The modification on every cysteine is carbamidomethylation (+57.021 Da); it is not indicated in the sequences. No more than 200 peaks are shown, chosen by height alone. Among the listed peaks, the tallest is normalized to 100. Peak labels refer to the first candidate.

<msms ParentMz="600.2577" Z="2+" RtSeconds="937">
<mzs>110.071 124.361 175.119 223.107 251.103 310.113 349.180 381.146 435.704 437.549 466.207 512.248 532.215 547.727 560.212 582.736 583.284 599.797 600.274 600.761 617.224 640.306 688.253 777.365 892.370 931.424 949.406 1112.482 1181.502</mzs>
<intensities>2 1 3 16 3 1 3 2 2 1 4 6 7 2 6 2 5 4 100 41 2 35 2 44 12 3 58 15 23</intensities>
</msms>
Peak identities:
- 175.119: y1
- 349.180: y3
- 512.248: y4
- 583.284: y5
- 640.306: y6
- 777.365: y7
- 949.406: y9
- 1112.482: y10
- 251.103: b2
- 560.212: b5
- 617.224: b6
- 466.207: y9-H2O^2+
- 547.727: y10-H2O^2+
- 223.107: a2
- 532.215: a5
- 310.113: int(GDH)
- 110.071: immonium H
Match: SYGDHGAYSSR, probability 0.99
Formula: C50H70N16O19; Monoisotopic mass: 1198.5003 Da; Matched intensity: 52%; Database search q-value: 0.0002; Species: Drosophila melanogaster

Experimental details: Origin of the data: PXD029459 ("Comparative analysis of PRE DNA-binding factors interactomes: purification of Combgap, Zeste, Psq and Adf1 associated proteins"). The analysed material came from Drosophila melanogaster. Experimental condition: strain: S2 cells; material: nuclear extract; extract: immunoprecipitation eluate. The proteins had been digested by trypsin. The measurements were made on Orbitrap Fusion Lumos.